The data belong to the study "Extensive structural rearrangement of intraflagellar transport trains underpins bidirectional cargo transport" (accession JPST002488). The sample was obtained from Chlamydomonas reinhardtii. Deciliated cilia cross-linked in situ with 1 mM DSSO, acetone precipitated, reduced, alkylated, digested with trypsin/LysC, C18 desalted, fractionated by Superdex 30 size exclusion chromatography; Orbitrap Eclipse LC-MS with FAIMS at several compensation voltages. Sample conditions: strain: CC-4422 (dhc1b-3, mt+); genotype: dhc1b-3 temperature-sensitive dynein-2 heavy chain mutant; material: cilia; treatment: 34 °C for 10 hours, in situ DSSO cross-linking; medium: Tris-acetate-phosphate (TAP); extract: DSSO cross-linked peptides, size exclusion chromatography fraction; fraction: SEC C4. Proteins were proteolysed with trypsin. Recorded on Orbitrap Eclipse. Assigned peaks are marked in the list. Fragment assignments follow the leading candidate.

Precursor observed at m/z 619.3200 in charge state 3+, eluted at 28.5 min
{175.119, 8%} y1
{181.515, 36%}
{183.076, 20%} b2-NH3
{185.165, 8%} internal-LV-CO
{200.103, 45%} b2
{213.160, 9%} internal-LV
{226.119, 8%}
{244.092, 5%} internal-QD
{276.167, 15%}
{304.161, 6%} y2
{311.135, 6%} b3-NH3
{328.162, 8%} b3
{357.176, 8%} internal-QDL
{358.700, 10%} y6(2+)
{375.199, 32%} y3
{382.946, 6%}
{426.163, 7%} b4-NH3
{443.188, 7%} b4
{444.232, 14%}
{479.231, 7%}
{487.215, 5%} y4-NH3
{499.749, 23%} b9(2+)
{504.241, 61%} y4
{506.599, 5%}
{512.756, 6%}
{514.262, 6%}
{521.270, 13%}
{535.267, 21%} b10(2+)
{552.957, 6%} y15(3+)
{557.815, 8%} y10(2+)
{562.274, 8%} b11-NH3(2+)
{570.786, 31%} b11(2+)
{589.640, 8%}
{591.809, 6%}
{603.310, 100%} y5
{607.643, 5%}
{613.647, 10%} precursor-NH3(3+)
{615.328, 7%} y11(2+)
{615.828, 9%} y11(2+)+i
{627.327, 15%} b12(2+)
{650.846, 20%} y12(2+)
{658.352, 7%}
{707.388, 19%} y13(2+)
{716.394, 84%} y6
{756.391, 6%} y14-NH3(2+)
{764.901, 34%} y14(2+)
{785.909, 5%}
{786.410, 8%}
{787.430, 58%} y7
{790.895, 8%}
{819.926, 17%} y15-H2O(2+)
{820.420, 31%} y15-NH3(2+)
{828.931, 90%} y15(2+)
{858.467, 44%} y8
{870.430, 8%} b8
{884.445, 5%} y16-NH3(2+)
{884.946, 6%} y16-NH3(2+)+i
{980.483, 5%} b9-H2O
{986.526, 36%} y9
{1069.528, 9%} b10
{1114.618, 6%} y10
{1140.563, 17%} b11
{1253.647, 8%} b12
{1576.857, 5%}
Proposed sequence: AQQDLADKQAALVEAER
Reliability: 99%
Elemental formula: C77H130N24O29
Theoretical neutral mass: 1854.9436 Da
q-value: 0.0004
Neutral mass: 1854.938 Da
Stretches of unproven order: A1-Q2